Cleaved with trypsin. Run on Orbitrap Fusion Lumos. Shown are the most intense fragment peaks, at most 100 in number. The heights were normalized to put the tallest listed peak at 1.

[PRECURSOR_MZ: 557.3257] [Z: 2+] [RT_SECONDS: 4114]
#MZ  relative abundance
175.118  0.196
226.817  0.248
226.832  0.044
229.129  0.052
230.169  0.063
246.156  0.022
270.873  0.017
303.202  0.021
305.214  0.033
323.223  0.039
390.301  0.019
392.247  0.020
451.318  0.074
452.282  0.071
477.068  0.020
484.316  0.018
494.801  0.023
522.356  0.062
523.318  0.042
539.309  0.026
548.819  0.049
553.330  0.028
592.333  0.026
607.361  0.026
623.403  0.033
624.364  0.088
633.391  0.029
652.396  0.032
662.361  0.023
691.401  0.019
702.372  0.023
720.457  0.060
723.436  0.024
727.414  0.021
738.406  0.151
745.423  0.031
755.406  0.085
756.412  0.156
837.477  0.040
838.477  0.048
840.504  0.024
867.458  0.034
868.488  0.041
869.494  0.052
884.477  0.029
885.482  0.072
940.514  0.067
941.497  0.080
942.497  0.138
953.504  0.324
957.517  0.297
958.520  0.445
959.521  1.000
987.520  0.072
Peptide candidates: {"[TMTpro]-FATMLAR": "good, 90%"}
Chemical formula: C44[13C]7H85N11[15N]2O12S
Calculated monoisotopic mass: 1112.6337 Da
Precursor error: +2.8 ppm
Bond coverage: 6 of 6
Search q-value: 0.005
Peak annotations: y1 (175.118) | y2 (246.156) | y6 (662.361) | b1 (452.282) | b2 (523.318) | b3 (624.364) | b4 (755.406) | b5 (868.488) | y2-NH3 (229.129) | a4 (727.414) | cleaved tag (305.214)
Probable second peptide in the scan: [TMTpro]-FTGQVLPTAK[TMTpro], 3+, precursor 557.34. Ions: y1 (451.318) | y2 (522.356) | b2 (553.330) | y3 (623.403) | y4 (720.457) | b4 (738.406) | b5 (837.477)